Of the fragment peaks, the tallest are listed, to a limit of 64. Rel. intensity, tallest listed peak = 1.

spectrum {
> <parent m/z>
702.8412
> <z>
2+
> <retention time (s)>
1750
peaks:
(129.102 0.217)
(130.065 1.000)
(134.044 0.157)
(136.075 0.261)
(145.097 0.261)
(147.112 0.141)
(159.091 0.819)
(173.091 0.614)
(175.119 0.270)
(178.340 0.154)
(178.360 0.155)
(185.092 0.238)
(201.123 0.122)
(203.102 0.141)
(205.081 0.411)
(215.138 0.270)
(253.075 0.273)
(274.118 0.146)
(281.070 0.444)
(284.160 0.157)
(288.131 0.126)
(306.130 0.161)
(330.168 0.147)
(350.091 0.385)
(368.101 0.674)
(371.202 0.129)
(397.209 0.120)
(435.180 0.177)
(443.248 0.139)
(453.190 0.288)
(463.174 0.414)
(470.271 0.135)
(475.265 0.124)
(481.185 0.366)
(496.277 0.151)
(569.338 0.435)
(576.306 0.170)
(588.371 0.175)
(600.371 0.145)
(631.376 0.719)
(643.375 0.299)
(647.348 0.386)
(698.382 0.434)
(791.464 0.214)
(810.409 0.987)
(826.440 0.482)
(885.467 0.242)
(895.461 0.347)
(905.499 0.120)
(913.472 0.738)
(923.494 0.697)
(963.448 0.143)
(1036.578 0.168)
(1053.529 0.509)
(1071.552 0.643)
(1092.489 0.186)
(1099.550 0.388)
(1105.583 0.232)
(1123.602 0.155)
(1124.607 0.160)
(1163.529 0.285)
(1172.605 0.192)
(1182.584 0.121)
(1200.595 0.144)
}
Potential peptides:
#1 VRDVVEQSWTAD	confident
Mods: none
Chemical formula: C60H93N17O22
Theoretical neutral mass: 1403.6681 Da
Error: -0.2 ppm
Intensity explained: 29%
Protein: Ubiquitin-conjugating enzyme E2 1 (UBC1, P25865)
Species: Arabidopsis thaliana
Neutral mass: 1403.668 Da
Identified fragments:
134.044 y1
159.091 immonium W
205.081 y2
306.130 y3
371.202 b3
470.271 b4
569.338 b5
698.382 b6
826.440 b7
895.461 b8-H2O
913.472 b8
1071.552 a9
1099.550 b9
1172.605 a10
1182.584 b10-H2O
1200.595 b10

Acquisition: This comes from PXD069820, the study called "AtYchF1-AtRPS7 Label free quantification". The biological source of the sample is Arabidopsis thaliana. The sample: material: whole seedlings; time: 11 days old. Digest: trypsin. The fragmentation method was HCD, and the measurements were made on Orbitrap Fusion Lumos.